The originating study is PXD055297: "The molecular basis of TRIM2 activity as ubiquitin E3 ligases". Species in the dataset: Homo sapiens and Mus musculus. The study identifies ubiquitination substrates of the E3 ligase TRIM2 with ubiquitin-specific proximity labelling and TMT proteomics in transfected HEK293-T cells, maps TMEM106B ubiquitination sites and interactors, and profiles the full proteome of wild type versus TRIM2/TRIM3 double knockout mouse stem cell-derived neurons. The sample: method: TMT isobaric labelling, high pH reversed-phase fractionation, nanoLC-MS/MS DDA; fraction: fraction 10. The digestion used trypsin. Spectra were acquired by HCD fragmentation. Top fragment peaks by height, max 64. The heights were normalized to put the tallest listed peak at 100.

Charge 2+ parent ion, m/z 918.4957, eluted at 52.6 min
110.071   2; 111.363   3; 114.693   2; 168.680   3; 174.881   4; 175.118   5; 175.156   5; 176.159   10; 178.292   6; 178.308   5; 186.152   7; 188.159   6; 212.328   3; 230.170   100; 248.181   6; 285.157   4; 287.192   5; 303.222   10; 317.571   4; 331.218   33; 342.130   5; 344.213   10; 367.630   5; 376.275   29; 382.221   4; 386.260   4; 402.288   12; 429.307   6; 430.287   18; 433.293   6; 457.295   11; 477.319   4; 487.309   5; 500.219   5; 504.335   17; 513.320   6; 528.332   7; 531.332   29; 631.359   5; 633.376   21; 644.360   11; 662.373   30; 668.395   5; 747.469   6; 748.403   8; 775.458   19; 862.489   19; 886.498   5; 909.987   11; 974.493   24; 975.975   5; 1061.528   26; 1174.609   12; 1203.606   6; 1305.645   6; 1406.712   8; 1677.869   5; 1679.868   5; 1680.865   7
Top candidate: (+229.16)-TVTMISPEDEQK(+229.16)
Match probability: 0.99
Modifications: a TMT 6/10/11-plex tag on the N-terminus and a TMT 6/10/11-plex tag on K12
Elemental formula: C73[13C]8H136N16[15N]2O27S
Precursor error: +0.9 ppm
Explained intensity: 71%
Bond coverage: 10 of 11
Precursor neutral mass: 1834.977 Da
Annotation:
* 230.17 = tag ion
* 331.22 = b(1)
* 662.37 = b(4)
* 376.28 = y(1)
* 531.33 = b(3)
* 1061.53 = y(7)
* 974.49 = y(6)
* 633.38 = y(3)
* 862.49 = b(6)
* 775.46 = b(5)
* 430.29 = b(2)
* 504.34 = y(2)
* 1174.61 = y(8)
* 402.29 = a(2)
* 909.99 = precursor-17^2
* 644.36 = b(4)-18
* 303.22 = a(1)
* 748.40 = y(4)
* 1406.71 = y(10)
* 1305.65 = y(9)
* 1203.61 = b(9)
* 513.32 = b(3)-18
* 342.13 = internal PED
* 487.31 = y(2)-17